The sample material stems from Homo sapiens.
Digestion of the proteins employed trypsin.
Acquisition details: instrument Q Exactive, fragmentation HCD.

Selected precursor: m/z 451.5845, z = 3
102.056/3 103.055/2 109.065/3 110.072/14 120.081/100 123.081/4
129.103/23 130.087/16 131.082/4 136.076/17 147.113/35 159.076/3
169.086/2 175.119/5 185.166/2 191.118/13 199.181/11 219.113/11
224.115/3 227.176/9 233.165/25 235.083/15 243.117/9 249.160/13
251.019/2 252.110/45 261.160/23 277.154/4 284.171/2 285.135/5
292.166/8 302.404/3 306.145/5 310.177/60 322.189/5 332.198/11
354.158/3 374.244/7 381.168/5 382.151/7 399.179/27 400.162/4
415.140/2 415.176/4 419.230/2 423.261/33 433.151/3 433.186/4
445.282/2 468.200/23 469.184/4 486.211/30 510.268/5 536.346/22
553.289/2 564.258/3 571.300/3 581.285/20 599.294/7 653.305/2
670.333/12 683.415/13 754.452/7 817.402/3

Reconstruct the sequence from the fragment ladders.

The precursor ion (m/z 451.5845, charge 3+) has a neutral mass of 1351.732 Da.

y-ion ladder, read starting at the C-terminus, from H2O plus a proton (19.018):
y1 147.113: +128.095 = K
y2 310.177: +163.064 = Y
y3 423.261: +113.084 = L/I
y4 536.346: +113.085 = L/I
y5 683.415: +147.069 = F
y6 754.452: +71.037 = A
Last y ion to MH+: 598.29 = residues not identified by this step

b ladder, starting at 1.007 for a proton, read from the N-terminus:
b2 252.110: +251.103 = a gap, perhaps H + N
b3 399.179: +147.069 = F
b4 486.211: +87.032 = S
b5 599.294: +113.083 = L/I
b6 670.333: +71.039 = A
b7 817.402: +147.069 = F

Result: [gap 251.103]FSLAFLLYK, incomplete where a mass is shown. L stands for leucine or isoleucine, which have the same mass.

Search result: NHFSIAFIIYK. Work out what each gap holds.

251.103 = NH (calculated 251.102)
Whole peptide: calculated 1351.729 Da, measured 1351.732.

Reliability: 99%
What each peak is:
  110.072 imm H
  120.081 imm F
  129.103 y1-H2O
  130.087 y1-NH3
  136.076 imm Y
  147.113 y1
  191.118 internal-AF-CO
  199.181 internal-II-CO
  219.113 internal-AF
  224.115 a2
  227.176 internal-II
  233.165 internal-FI-CO
  235.083 b2-NH3
  249.160 internal-IY-CO
  252.110 b2
  261.160 internal-FI
  277.154 internal-IY
  285.135 internal-HF
  292.166 y2-H2O
  310.177 y2
  332.198 internal-IAF
  374.244 internal-FII
  381.168 b3-H2O
  382.151 b3-NH3
  399.179 b3
  419.230 internal-FSIA
  423.261 y3
  445.282 internal-IAFI
  468.200 b4-H2O
  469.184 b4-NH3
  486.211 b4
  536.346 y4
  571.300 a5
  581.285 b5-H2O
  599.294 b5
  653.305 b6-NH3
  670.333 b6
  683.415 y5
  754.452 y6
  817.402 b7